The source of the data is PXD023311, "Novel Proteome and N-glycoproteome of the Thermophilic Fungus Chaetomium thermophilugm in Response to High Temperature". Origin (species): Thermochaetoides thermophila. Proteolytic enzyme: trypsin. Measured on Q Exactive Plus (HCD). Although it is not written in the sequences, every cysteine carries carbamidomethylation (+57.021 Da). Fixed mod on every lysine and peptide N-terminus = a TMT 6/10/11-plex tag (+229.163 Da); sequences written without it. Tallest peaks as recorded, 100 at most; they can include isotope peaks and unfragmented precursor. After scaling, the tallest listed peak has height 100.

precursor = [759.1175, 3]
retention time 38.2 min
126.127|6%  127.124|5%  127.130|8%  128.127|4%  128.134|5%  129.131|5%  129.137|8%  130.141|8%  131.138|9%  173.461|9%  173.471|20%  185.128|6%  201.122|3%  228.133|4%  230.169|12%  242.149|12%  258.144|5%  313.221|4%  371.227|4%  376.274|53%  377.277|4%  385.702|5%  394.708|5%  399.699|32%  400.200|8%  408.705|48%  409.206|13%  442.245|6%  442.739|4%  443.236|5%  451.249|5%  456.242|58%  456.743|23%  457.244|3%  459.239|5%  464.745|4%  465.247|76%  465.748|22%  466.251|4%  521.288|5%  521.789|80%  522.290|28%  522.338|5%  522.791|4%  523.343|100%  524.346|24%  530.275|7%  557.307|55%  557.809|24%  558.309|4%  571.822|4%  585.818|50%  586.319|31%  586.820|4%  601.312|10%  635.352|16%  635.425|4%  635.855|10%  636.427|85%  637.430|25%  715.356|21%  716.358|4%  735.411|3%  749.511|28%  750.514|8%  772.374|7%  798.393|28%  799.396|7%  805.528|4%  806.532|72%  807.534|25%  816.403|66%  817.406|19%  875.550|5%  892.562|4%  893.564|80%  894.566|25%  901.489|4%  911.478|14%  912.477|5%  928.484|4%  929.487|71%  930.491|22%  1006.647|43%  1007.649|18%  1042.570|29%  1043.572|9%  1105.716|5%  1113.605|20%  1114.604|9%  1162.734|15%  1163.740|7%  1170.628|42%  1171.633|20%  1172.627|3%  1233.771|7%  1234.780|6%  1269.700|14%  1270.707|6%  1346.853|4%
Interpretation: NDAANTILAGVLSGIIFK
Confidence: 99%
Modified residues: only the fixed ones
Precursor error: -2.0 ppm
Intensity explained: 63%
Backbone bonds with an ion: 16 of 17
From protein: Mitochondrial import inner membrane translocase subunit tim23 (CTHT_0024480, G0S5E1)
Residues: 180-197
Measured neutral mass: 2274.331 Da
Marked peaks: 376.27 -> y1, 523.34 -> y2, 636.43 -> y3, 749.51 -> y4, 806.53 -> y5, 893.56 -> y6, 1006.65 -> y7, 1105.72 -> y8, 1162.73 -> y9, 1233.77 -> y10, 1346.85 -> y11, 459.24 -> b2, 530.28 -> b3, 601.31 -> b4, 715.36 -> b5, 816.40 -> b6, 929.49 -> b7, 1042.57 -> b8, 1113.61 -> b9, 1170.63 -> b10, 1269.70 -> b11, 875.55 -> y6-H2O, 798.39 -> b6-H2O, 911.48 -> b7-H2O, 901.49 -> a7, 185.13 -> int LA, 201.12 -> int LS, 228.13 -> int AGV, 242.15 -> int LAG, 258.14 -> int LSG, 371.23 -> int LSGI, 230.17 -> cleaved tag, 126.13 -> reporter ion, 127.12 -> reporter ion, 127.13 -> reporter ion, 128.13 -> reporter ion, 128.13 -> reporter ion, 129.13 -> reporter ion, 129.14 -> reporter ion, 130.14 -> reporter ion, 131.14 -> reporter ion, 377.28 -> y1 iso1, 524.35 -> y2 iso1, 637.43 -> y3 iso1, 716.36 -> b5 iso1, 750.51 -> y4 iso1, 799.40 -> b6-H2O iso1, 807.53 -> y5 iso1, 817.41 -> b6 iso1, 894.57 -> y6 iso1, 912.48 -> b7-H2O iso1, 930.49 -> b7 iso1, 1007.65 -> y7 iso1, 1043.57 -> b8 iso1, 1114.60 -> b9 iso1, 1163.74 -> y9 iso1, 1171.63 -> b10 iso1, 1172.63 -> b10 iso2, 1234.78 -> y10 iso1, 1270.71 -> b11 iso1